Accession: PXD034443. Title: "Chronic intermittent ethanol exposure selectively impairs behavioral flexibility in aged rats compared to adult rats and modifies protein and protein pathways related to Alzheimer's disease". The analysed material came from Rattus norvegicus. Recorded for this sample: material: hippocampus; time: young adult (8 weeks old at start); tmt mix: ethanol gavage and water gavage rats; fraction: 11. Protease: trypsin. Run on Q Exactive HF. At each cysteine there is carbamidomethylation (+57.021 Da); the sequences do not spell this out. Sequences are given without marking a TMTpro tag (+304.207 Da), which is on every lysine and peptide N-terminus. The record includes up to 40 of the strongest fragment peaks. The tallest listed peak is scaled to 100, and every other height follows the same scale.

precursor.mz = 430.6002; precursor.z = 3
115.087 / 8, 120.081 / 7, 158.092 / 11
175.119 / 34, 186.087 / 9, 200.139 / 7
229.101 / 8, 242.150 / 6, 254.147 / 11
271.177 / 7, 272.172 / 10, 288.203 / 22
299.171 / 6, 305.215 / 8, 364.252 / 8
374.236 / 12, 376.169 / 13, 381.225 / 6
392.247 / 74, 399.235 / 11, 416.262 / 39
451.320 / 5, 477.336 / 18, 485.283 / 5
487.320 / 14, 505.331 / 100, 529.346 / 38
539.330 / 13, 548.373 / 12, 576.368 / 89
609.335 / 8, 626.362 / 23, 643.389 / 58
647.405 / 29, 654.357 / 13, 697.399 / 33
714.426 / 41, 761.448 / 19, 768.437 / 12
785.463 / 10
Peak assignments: y1-NH3 = 158.092, y1 = 175.119, int(AN) = 186.087, int(LQ) = 242.150, y2-NH3 = 271.177, y2 = 288.203, int(ANL) = 299.171, tag ion = 305.215, a1 = 364.252, b1 = 392.247, y3-NH3 = 399.235, y3 = 416.262, a2 = 477.336, b2-H2O = 487.320, b2 = 505.331, y4 = 529.346, a3 = 548.373, b3 = 576.368, y5-NH3 = 626.362, y5 = 643.389, b4 = 647.405, y6-NH3 = 697.399, y6 = 714.426, b5 = 761.448, y7-NH3 = 768.437, y7 = 785.463
Peptide candidates:
1) SLAANLQLR (confident)
Modifications: only the fixed ones | Formula: C50[13C]7H101N15[15N]2O16 | Calculated mass: 1288.7788 Da | Precursor mass error: -0.0 ppm | Backbone bonds with an ion: 8 of 8 | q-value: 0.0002 | Order not fixed by the main ion series: none